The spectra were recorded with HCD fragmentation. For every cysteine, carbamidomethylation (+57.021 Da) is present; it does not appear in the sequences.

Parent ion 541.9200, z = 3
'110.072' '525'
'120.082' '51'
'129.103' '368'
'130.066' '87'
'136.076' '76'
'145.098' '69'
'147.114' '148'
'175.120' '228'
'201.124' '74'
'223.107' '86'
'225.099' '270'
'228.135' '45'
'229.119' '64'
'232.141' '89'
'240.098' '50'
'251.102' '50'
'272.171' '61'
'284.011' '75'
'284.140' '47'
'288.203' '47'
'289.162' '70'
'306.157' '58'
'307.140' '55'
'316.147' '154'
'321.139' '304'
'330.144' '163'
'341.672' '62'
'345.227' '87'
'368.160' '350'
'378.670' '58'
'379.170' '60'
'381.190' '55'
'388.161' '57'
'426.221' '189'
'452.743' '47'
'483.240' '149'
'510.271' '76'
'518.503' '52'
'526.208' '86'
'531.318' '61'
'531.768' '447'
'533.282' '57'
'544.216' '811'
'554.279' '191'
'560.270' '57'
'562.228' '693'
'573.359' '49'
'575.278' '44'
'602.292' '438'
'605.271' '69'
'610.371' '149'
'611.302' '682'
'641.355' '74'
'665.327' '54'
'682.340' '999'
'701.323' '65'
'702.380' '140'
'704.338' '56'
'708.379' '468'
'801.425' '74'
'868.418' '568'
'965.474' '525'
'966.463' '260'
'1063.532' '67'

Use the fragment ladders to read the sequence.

Precursor: m/z 541.9200; charge: 3+; neutral mass: 1622.738 Da.

y series, C-terminal residue first, counted from water plus a proton (19.018):
y1 175.120: +156.102 = R
y2 289.162: +114.042 = N
y3 426.221: +137.059 = H
y4 554.279: +128.058 = Q
y5 611.302: +57.023 = G
y6 682.340: +71.038 = A
y7 868.418: +186.078 = W
y8 965.474: +97.056 = P
The whole peptide (MH+) lies 658.27 above the last y ion, matching a stretch of undetermined residues

b ladder, read from the N-terminal end, beginning with a proton (1.007):
b2 225.099: +224.092 = perhaps H + S (order unknown)
b3 388.161: +163.062 = Y
b5 562.228: +174.067 = a gap consistent with S + S

From b 562.228, y 965.474 and the neutral mass: 97.05 = P

Partial sequence: (224.092 Da)Y(174.067 Da)PPWAGQHNR.

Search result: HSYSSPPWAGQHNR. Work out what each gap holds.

The gap of 224.092 is HS, calculated 224.091.
The gap of 174.067 is SS, calculated 174.064.
Total: 1622.734 Da calculated, 1622.738 Da from the precursor.

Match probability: 99%
Peak identities: immonium H 110.072 | immonium Y 136.076 | y1 175.120 | internal SY-CO 223.107 | b2 225.099 | internal SY 251.102 | internal PW 284.140 | y2 289.162 | y5++ 306.157 | b6-H2O++ 321.139 | b6++ 330.144 | y6++ 341.672 | b7++ 378.670 | internal PPW 381.190 | b3 388.161 | y3 426.221 | y8++ 483.240 | y9++ 531.768 | b5-H2O 544.216 | y4 554.279 | b5 562.228 | y10++ 575.278 | y5 611.302 | y6 682.340 | y7 868.418 | y8 965.474